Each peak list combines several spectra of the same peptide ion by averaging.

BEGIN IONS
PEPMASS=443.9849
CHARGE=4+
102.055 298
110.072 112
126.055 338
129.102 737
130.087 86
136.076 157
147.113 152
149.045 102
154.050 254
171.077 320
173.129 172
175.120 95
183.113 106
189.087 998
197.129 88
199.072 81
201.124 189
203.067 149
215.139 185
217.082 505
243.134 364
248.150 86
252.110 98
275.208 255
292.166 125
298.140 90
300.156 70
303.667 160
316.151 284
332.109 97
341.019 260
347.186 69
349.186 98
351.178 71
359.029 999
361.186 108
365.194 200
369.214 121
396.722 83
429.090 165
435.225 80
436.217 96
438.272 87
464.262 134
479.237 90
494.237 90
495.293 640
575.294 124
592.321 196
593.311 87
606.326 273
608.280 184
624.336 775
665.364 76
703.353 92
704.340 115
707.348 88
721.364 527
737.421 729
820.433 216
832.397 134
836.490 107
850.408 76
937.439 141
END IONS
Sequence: SELNHVQEVLEGYKK (0.99)
Modifications: none; Molecular formula: C78H125N21O26; Calculated mass: 1771.9105 Da; Intensity explained: 58%; Bonds covered: 9 of 14; Order not fixed by the main ion series: S1-E2, L3-N4, H5-E8
Fragment ions:
- 189.087: a2
- 624.336: y5
- 129.102: y1-H2O
- 737.421: y6
- 495.293: y4
- 217.082: b2
- 243.134: internal EL
- 102.055: Imm-E
- 606.326: y5-H2O
- 275.208: y2
- 365.194: internal LNH
- 215.139: internal EL-CO
- 303.667: y5-H2O++
- 136.076: Imm-Y
- 147.113: y1
- 937.439: b8
- 464.262: internal LNHV
- 292.166: internal YK
- 575.294: b10++
- 369.214: y6++
- 110.072: Imm-H
- 836.490: y7
- 349.186: internal GYK
- 252.110: internal NH
- 479.237: internal NHVQ
- 494.237: internal ELNH
- 438.272: y3
- 130.087: y1-NH3
- 248.150: y4++
- 199.072: b2-H2O
- 665.364: y11++
- 351.178: internal NHV
- 300.156: internal LEG

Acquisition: Organism(s): Homo sapiens. The method of fragmentation was HCD.